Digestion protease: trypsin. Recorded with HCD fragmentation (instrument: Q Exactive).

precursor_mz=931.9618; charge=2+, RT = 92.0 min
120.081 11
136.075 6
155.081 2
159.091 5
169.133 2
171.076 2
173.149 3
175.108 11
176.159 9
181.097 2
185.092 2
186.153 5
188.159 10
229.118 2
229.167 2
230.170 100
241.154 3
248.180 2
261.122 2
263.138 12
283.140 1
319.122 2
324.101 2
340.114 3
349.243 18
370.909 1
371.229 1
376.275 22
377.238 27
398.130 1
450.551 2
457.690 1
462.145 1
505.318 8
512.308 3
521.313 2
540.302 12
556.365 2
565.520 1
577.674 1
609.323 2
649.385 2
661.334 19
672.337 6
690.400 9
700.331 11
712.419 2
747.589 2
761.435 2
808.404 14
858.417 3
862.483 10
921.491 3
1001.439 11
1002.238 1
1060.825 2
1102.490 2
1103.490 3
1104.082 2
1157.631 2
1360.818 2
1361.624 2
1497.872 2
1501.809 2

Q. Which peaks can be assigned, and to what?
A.
y1 +K[TMT6plex] 376.275
y2 +E 505.318
y4 +GQ 690.400
y5 +A 761.435
y6 +T 862.483
b1 +[TMT6plex]-F 377.238
b2 +Y 540.302
b3 +C[Carbamidomethyl] 700.331
b5 +WD 1001.439
b6 +T 1102.490
a1 349.243
a2 512.308
a3 672.337
internal C[Carbamidomethyl]WD 462.145
imm(F) 120.081
imm(Y) 136.075
imm(W) 159.091
intact tag 230.170
b6 13C 1103.490

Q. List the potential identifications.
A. [TMT6plex]-FYC[Carbamidomethyl]WDTAGQEK[TMT6plex]
Reliability: 99%

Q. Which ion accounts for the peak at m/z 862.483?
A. The peak at m/z 862.483 is y6: the last 6 residues (TAGQEK), charge 1+.

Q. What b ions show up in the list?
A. b1, b2, b3, b5 and b6.

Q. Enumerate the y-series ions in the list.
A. y1, y2, y4, y5 and y6.